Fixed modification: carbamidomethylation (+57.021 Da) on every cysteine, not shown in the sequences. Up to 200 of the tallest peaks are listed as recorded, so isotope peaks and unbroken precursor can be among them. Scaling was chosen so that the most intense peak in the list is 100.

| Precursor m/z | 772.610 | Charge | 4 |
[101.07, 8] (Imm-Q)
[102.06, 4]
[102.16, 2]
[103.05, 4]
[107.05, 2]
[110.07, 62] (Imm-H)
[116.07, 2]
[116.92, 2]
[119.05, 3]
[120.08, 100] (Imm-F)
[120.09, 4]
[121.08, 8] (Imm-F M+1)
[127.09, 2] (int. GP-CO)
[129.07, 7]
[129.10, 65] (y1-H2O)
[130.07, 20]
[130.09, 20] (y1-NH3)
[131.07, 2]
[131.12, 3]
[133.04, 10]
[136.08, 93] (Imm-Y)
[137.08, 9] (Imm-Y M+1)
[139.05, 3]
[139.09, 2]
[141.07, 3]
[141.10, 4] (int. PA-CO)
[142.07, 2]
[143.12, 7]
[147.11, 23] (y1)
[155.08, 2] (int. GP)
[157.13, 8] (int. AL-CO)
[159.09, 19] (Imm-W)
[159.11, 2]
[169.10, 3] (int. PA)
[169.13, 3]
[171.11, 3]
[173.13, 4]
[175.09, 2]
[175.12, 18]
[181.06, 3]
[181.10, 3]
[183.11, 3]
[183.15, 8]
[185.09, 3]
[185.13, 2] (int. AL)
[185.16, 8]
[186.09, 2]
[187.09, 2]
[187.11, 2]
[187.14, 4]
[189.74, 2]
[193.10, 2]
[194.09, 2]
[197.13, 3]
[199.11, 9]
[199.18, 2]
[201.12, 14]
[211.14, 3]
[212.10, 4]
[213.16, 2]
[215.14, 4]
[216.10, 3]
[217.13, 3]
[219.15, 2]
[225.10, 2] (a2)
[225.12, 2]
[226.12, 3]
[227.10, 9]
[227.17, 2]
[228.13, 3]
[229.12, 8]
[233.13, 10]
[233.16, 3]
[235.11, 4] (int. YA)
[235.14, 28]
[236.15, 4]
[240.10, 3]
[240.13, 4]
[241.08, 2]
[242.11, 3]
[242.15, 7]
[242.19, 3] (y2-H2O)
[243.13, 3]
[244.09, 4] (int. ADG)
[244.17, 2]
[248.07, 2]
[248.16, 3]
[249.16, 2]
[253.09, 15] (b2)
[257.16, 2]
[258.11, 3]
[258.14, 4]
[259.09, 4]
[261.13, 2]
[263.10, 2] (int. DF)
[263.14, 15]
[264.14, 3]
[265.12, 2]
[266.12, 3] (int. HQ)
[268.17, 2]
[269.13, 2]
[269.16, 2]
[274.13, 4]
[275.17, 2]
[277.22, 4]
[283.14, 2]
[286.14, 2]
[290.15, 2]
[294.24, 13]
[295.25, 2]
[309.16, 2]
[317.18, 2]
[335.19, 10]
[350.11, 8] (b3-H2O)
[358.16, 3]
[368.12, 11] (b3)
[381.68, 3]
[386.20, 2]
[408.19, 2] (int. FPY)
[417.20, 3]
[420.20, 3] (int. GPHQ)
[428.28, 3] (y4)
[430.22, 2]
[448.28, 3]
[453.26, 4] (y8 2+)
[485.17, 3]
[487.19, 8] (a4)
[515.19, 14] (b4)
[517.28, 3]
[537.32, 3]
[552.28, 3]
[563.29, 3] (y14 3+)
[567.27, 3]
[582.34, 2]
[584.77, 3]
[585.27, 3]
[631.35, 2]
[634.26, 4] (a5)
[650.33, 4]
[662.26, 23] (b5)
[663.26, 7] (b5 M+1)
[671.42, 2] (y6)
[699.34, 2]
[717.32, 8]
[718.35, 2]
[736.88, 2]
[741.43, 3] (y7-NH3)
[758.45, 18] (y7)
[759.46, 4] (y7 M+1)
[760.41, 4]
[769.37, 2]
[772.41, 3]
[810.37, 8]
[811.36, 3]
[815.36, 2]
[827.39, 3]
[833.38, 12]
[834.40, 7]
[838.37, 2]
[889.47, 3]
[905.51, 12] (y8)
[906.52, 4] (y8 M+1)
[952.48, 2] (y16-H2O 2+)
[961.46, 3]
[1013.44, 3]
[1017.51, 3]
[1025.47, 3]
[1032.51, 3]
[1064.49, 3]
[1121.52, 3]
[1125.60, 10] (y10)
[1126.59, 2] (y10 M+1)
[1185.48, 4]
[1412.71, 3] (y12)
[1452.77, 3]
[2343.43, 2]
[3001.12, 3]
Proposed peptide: HDDFFPYADGPHQFWTGYFSSRPALK as its M+1 isotope (fair, 80%); else HDDFFPYADGPHQ(+0.98)FWTGYFSSRPALK (speculative, 10%)
Deamidation and a 13C precursor both add about 1 Da.
Precursor neutral mass: 3086.411 Da (M+1 peak)

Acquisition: The sample derives from Homo sapiens. Experimental condition: strain: HUVEC (primary human umbilical vein endothelial cells); material: endothelial cells; treatment: interleukin 1-beta; extract: cytoplasmic fraction; method: Q Exactive, data-dependent acquisition, label-free. Proteins were cut into peptides with trypsin. Precursor fragmentation: HCD.